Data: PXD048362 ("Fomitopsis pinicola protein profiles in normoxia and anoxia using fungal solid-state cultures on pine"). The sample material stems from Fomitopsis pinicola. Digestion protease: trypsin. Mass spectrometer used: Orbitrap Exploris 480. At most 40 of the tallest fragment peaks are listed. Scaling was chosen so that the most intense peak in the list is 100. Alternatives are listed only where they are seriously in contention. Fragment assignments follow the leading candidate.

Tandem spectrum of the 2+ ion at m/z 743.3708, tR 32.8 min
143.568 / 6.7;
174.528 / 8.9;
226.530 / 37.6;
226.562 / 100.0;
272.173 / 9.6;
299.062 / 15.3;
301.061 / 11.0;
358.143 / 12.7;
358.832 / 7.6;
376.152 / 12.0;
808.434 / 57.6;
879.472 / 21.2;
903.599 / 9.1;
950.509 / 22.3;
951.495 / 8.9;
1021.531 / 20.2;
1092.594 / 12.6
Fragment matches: [(272.173, "y2 +PR"), (808.434, "y8"), (879.472, "y9 +A"), (950.509, "y10 +A"), (1092.594, "y12 +AA"), (376.152, "b3-H2O")]
Proposed sequence: EYTAAAAPEAPAAPR [0.90]
Error: +0.7 ppm
Matched intensity: 36%
Cleavages seen: 5 of 14
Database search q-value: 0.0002
From protein: Eukaryotic translation initiation factor 3 subunit C (NIP1, S8FND6)
Residues: 194-208